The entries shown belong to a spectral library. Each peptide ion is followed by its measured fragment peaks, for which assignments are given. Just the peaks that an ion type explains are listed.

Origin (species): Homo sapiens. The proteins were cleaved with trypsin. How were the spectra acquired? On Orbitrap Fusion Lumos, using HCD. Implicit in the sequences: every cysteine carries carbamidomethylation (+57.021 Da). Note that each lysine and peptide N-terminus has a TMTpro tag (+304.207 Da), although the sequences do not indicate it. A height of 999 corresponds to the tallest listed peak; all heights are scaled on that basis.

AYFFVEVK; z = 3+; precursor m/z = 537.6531
    686.3829 / 999 (b3)
    120.0805 / 997 (imm F)
    451.3195 / 881 (y1)
    833.4511 / 577 (b4)
    539.3145 / 511 (b2)
    550.3879 / 453 (y2)
    679.4304 / 293 (y3)
    376.2509 / 223 (b1)
    658.3884 / 143 (a3)
    805.4562 / 116 (a4)
    201.1227 / 104 (int(VE-CO))
    305.2136 / 90 (tag ion)
    229.1176 / 89 (int(VE))
    932.5192 / 80 (b5)
    661.4199 / 77 (y3-H2O)
    778.4983 / 69 (y4)
    1061.5612 / 52 (b6)
    511.3194 / 41 (a2)
    348.2561 / 38 (a1)
    226.1631 / 21 (y1 2+)
Probability: 99%

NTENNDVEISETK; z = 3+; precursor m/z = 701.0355
    992.4598 / 999 (b6)
    768.4420 / 852 (y4)
    552.3674 / 813 (y2)
    649.3473 / 680 (b3)
    451.3196 / 611 (y1)
    1220.5710 / 409 (b8)
    763.3898 / 323 (b4)
    681.4097 / 316 (y3)
    419.2567 / 287 (b1)
    520.3045 / 243 (b2)
    881.5255 / 212 (y5)
    1091.5283 / 198 (b7)
    1010.5677 / 158 (y6)
    344.1193 / 153 (int(NND))
    750.4307 / 152 (y4-H2O)
    877.4333 / 152 (b5)
    975.4333 / 132 (b6-NH3)
    663.4001 / 104 (y3-H2O)
    305.2138 / 100 (tag ion)
    229.1176 / 95 (int(VE))
    230.0764 / 78 (int(ND))
    1203.5461 / 64 (b8-NH3)
    375.7186 / 64 (y4-H2O 2+)
    229.0925 / 63 (int(NN))
Probability: 99%

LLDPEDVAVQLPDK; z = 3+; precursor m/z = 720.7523
    663.3988 / 999 (y3)
    646.4087 / 855 (b3)
    987.5299 / 611 (b6)
    342.1290 / 473 (int(DPE))
    451.3197 / 308 (y1)
    332.2032 / 130 (y3 2+)
    776.4826 / 129 (y4)
    1157.6345 / 127 (b8)
    531.3819 / 115 (b2)
    566.3461 / 110 (y2)
    1086.5980 / 92 (b7)
    418.2980 / 85 (b1)
    872.5037 / 77 (b5)
    305.2139 / 62 (tag ion)
    904.5411 / 50 (y5)
    457.1559 / 49 (int(DPED))
    1256.7041 / 42 (b9)
    228.1338 / 42 (int(VQ))
    887.5167 / 38 (y5-NH3)
    227.1022 / 35 (int(PE))
    299.1711 / 25 (int(AVQ))
Probability: 99%

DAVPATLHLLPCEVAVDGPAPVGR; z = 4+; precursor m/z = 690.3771
    653.3722 / 999 (y7)
    596.3508 / 501 (y6)
    768.3989 / 494 (y8)
    555.8185 / 465 (b8 2+ isotope)
    668.4012 / 459 (b10 2+)
    555.3165 / 406 (b8 2+)
    611.8593 / 358 (b9 2+)
    428.2610 / 353 (y4)
    590.3470 / 343 (b3)
    387.1326 / 326 (int(PCE))
    110.0712 / 260 (imm H)
    973.5709 / 208 (b7 isotope)
    972.5677 / 207 (b7)
    491.2784 / 187 (b2)
    867.4667 / 146 (y9)
    938.5056 / 120 (y10)
Probability: 99%

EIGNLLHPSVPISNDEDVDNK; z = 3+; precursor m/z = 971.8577
    944.5735 / 999 (b6)
    831.4890 / 563 (b5)
    110.0711 / 427 (imm H)
    541.3193 / 367 (b7 2+)
    718.4052 / 347 (b4)
    1081.6324 / 335 (b7)
    1549.7666 / 317 (y11)
    565.3625 / 304 (y2)
    680.3895 / 232 (y3)
    633.3617 / 193 (b9 2+)
    624.3567 / 184 (b9-H2O 2+)
    673.8911 / 173 (b10-H2O 2+)
    451.3196 / 172 (y1)
    779.4579 / 168 (y4)
    1339.6307 / 160 (y9)
    775.8881 / 146 (y11 2+ isotope)
    1053.6370 / 128 (a7)
    775.3867 / 126 (y11 2+)
    1023.5270 / 125 (y6)
    434.2567 / 122 (b1)
    894.4858 / 118 (y5)
    803.4943 / 106 (a5)
Probability: 99%